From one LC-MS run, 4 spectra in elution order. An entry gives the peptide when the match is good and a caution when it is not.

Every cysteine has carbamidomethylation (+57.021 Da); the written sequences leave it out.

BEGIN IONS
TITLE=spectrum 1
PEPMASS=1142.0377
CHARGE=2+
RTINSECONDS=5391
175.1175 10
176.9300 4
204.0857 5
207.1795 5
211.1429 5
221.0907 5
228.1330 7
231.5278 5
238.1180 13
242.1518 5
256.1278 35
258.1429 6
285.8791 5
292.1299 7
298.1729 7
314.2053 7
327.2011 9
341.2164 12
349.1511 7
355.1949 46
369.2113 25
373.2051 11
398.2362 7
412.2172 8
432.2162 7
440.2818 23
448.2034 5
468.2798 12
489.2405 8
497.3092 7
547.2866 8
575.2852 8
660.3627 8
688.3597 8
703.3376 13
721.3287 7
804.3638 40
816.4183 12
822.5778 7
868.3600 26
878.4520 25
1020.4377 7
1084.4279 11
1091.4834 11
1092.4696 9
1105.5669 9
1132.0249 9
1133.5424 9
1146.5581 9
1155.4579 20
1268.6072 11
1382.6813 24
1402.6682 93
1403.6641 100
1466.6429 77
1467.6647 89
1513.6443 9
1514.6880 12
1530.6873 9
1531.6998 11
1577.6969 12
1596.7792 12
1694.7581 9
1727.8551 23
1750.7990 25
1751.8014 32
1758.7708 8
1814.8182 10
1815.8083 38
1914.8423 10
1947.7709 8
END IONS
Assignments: 175.1175 (y1); 211.1429 (b2); 228.1330 (int AVG); 238.1180 (int PSA-18); 256.1278 (int PSA); 258.1429 (int SAV); 298.1729 (b3); 341.2164 (a4); 355.1949 (int PSAV); 369.2113 (b4); 412.2172 (int PSAVG); 432.2162 (y3); 440.2818 (a5); 468.2798 (b5); 660.3627 (a7); 688.3597 (b7); 721.3287 (y6); 804.3638 (y7-64); 816.4183 (b8); 868.3600 (y7); 1020.4377 (y9-64); 1084.4279 (y9); 1155.4579 (y10); 1466.6429 (y13); 1577.6969 (y14-17); 1750.7990 (y16-64); 1751.8014 (y16-64 13C); 1814.8182 (y16); 1815.8083 (y16 13C)
Sequence: IPSAVGYQPTLATDM[+15.9949]GTMQER picked at isotope +1
How sure: 0.80
Close rivals: IPSAVGYQ[+0.9840]PTLATDM[+15.9949]GTMQER [0.10]

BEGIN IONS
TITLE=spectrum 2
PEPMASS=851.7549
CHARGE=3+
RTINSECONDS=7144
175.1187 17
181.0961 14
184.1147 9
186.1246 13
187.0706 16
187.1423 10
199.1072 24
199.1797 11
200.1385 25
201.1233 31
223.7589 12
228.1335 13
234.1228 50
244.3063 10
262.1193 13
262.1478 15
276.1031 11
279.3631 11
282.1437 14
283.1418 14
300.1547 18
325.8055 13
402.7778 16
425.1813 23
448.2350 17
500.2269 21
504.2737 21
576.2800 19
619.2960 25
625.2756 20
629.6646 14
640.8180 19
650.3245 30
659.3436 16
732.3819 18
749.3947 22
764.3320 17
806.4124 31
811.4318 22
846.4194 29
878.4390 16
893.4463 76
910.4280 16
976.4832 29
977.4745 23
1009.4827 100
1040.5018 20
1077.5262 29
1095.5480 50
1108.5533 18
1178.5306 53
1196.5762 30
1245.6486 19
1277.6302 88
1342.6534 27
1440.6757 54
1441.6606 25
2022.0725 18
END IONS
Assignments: 175.1187 (y1); 181.0961 (b2-18); 199.1072 (b2); 282.1437 (b3-18); 300.1547 (b3); 448.2350 (y3); 500.2269 (b9^2+); 619.2960 (y11-17^2+); 640.8180 (b12-18^2+); 650.3245 (y5); 732.3819 (y6-17); 749.3947 (y6); 806.4124 (y7); 893.4463 (y8); 976.4832 (y9-64); 1077.5262 (y10-64)
Sequence: TPTYGDLNHLVSLTM[+15.9949]SGVTTCLR picked at isotope +1
How sure: 0.90
Modified residues: oxidation on M15
Molecular formula: C108H178N30O37S2
Share of listed intensity explained: 28%
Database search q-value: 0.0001
Order not fixed by the main ion series: T1-P2, Y4-H9, L10-M15, C21-L22

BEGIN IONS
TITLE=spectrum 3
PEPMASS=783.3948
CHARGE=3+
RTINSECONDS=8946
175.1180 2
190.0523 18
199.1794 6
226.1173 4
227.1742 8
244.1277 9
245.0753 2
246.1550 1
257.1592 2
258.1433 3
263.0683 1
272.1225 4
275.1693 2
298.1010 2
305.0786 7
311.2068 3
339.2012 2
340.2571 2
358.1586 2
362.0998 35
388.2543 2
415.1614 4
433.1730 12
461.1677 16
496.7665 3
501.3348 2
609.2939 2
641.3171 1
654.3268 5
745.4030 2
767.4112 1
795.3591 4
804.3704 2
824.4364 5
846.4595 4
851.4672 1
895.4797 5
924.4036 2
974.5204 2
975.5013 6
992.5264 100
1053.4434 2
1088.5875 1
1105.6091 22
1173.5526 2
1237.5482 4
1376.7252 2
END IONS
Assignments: 199.1794 (a2); 227.1742 (b2); 257.1592 (y2-18); 258.1433 (y2-17); 275.1693 (y2); 340.2571 (b3); 388.2543 (y3); 501.3348 (y4); 745.4030 (y6); 846.4595 (y7); 975.5013 (y8); 1173.5526 (y10-64); 1237.5482 (y10)
Sequence: ILILDEATAAVDM[+15.9949]ETDELIQK picked at isotope +1
How sure: 0.90
Modified residues: oxidation on M13
Molecular formula: C101H171N23O38S
Share of listed intensity explained: 14%
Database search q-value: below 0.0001
From protein: ABC-type glutathione-S-conjugate transporter (MEDL_3617, A0A8S3PYI9)
Order not fixed by the main ion series: L4-V11, D12-M13, D16-E17, Q20-K21

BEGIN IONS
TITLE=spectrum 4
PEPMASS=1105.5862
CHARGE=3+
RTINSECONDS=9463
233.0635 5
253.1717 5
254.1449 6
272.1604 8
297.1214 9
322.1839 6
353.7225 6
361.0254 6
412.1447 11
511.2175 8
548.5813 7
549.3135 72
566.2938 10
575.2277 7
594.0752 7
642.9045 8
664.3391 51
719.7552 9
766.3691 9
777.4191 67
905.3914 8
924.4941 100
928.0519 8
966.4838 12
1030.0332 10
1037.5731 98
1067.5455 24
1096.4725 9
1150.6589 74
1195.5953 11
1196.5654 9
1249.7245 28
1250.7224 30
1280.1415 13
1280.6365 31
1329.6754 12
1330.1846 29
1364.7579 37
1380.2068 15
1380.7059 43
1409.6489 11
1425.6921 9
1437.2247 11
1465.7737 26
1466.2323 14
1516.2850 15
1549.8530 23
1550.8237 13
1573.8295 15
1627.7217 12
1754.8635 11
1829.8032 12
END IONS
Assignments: 272.1604 (int LTG); 322.1839 (y2); 511.2175 (int AEYF); 549.3135 (y4); 664.3391 (y5); 777.4191 (y6); 924.4941 (y7); 1037.5731 (y8); 1150.6589 (y9); 1249.7245 (y10); 1250.7224 (y10 13C); 1280.6365 (y21^2+); 1330.1846 (y22^2+); 1364.7579 (y11); 1380.7059 (y23^2+); 1437.2247 (y24^2+); 1465.7737 (y25^2+); 1516.2850 (y26^2+); 1550.8237 (y13)
Sequence: VALTGLTVAEYFRDVEGQ[+0.9840]DVLLFIDNIFR
How sure: 0.75
Close rivals: VALTGLTVAEYFRDVEGQDVLLFIDNIFR picked at isotope +1 [0.10]
From protein: ATP synthase subunit beta (MEDL_31158, A0A8S3S6H1)

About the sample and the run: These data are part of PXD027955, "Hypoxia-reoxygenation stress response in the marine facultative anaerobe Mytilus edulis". Biological source: Mytilus edulis. Sample details: material: digestive gland mitochondria; extract: phosphoprotein enrichment; treatment: hypoxia-reoxygenation (10 min anoxia, 15 min reoxygenation). Proteolysis was carried out with trypsin. For these measurements the instrument was Q Exactive.